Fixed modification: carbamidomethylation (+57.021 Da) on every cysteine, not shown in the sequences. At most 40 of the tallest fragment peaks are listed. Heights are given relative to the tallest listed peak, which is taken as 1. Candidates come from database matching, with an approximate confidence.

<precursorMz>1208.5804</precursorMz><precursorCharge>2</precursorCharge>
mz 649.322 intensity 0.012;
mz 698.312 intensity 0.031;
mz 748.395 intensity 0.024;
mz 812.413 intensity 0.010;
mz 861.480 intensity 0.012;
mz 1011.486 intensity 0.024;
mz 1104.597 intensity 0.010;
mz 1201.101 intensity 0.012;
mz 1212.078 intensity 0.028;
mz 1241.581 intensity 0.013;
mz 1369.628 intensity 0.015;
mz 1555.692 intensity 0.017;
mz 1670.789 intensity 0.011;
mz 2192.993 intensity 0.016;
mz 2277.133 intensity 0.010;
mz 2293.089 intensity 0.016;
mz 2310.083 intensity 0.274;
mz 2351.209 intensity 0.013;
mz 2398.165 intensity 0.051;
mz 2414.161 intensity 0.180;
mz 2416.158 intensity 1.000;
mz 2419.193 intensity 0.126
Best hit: M(+15.99)TVSTLVLGEGATEAEISM(+15.99)TSTR
Conf.: 0.90
Alternative assignments: none found
Molecular formula: C98H170N26O40S2
Calculated mass: 2415.1509 Da
Mass error: -1.9 ppm
Bond coverage: 7 of 22
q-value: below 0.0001
Protein: Protein AMBP (AMBP, P02760)
Precursor neutral mass: 2415.146 Da
Fragment assignments:
b6: 649.322
y6: 698.312
b7: 748.395
b8: 861.480
y9: 1011.486
y11: 1241.581
y13: 1369.628
y15: 1555.692
precursor: 2416.158

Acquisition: The sample material stems from Homo sapiens. The study asks which factors drive structural valve deterioration of bioprosthetic heart valves fixed with ethylene glycol diglycidyl ether (EGDE) instead of glutaraldehyde. Proteomes of EGDE-treated bioprosthetic valves explanted because of structural valve deterioration were compared with native aortic valves excised for calcific aortic valve disease. Digestion: trypsin. These spectra were measured on maXis.